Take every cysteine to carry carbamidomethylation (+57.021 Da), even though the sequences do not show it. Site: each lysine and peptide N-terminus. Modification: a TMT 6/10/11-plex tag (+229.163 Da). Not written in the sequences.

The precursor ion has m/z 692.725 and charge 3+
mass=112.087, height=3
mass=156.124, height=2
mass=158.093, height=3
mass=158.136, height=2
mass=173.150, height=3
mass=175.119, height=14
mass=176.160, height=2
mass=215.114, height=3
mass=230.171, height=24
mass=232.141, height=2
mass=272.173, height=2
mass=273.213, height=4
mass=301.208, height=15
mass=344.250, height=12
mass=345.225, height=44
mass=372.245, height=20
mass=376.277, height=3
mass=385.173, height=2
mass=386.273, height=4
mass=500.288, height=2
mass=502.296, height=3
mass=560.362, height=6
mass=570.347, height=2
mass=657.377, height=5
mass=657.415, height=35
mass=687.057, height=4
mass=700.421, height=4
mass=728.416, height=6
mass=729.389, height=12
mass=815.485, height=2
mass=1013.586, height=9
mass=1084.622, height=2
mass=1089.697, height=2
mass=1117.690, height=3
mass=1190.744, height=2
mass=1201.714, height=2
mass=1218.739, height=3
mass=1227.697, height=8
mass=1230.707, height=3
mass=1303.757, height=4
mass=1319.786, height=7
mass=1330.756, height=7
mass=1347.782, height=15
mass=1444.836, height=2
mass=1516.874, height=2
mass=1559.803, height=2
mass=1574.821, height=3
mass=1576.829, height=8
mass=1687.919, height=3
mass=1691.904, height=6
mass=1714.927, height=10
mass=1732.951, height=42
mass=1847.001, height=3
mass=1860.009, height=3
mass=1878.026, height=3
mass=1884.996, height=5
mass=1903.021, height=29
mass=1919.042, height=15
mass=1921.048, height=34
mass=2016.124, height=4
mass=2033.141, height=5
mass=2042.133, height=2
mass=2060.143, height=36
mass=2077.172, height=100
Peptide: RGGPYKTEPATDLGR
Confidence: 99%
Modifications: only the fixed ones | Explained intensity: 27% | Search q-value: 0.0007 | Taxon: Homo sapiens | Observed mass: 2075.153 Da | Order taken from the database: G2-K6, A10-D12
Fragment matches:
mass=112.087, height=3 imm(R-17)
mass=156.124, height=2 n/a
mass=158.093, height=3 y1-17
mass=158.136, height=2 n/a
mass=173.150, height=3 n/a
mass=175.119, height=14 y1
mass=176.160, height=2 n/a
mass=215.114, height=3 y2-17
mass=230.171, height=24 whole tag
mass=232.141, height=2 y2
mass=272.173, height=2 n/a
mass=273.213, height=4 n/a
mass=301.208, height=15 n/a
mass=344.250, height=12 n/a
mass=345.225, height=44 y3
mass=372.245, height=20 n/a
mass=376.277, height=3 n/a
mass=385.173, height=2 internal PATD
mass=386.273, height=4 b1
mass=500.288, height=2 n/a
mass=502.296, height=3 n/a
mass=560.362, height=6 n/a
mass=570.347, height=2 n/a
mass=657.377, height=5 n/a
mass=657.415, height=35 n/a
mass=687.057, height=4 precursor-17^3
mass=700.421, height=4 n/a
mass=728.416, height=6 n/a
mass=729.389, height=12 y7
mass=815.485, height=2 n/a
mass=1013.586, height=9 n/a
mass=1084.622, height=2 n/a
mass=1089.697, height=2 a6
mass=1117.690, height=3 b6
mass=1190.744, height=2 a7
mass=1201.714, height=2 b7-17
mass=1218.739, height=3 b7
mass=1227.697, height=8 n/a
mass=1230.707, height=3 n/a
mass=1303.757, height=4 n/a
mass=1319.786, height=7 a8
mass=1330.756, height=7 b8-17
mass=1347.782, height=15 b8
mass=1444.836, height=2 b9
mass=1516.874, height=2 n/a
mass=1559.803, height=2 n/a
mass=1574.821, height=3 n/a
mass=1576.829, height=8 n/a
mass=1687.919, height=3 n/a
mass=1691.904, height=6 n/a
mass=1714.927, height=10 b12-17
mass=1732.951, height=42 n/a
mass=1847.001, height=3 n/a
mass=1860.009, height=3 n/a
mass=1878.026, height=3 n/a
mass=1884.996, height=5 n/a
mass=1903.021, height=29 n/a
mass=1919.042, height=15 n/a
mass=1921.048, height=34 n/a
mass=2016.124, height=4 n/a
mass=2033.141, height=5 n/a
mass=2042.133, height=2 n/a
mass=2060.143, height=36 n/a
mass=2077.172, height=100 n/a

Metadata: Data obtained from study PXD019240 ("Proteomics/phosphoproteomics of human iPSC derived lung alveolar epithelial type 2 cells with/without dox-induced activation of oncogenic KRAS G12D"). Sample origin: Homo sapiens. Experimental condition: strain: iPSC line with NKX2-1 GFP and SFTPC tdTomato reporters; material: iPSC-derived alveolar epithelial type 2 cells; genotype: doxycycline-inducible KRAS G12D in AAVS1; extract: whole proteome; tmt mix: doxycycline vs vehicle. Cleavage enzyme: trypsin. Instrument: Q Exactive HF-X. Fragment m/z values are singly charged equivalents where a charge could be assigned, and as recorded otherwise.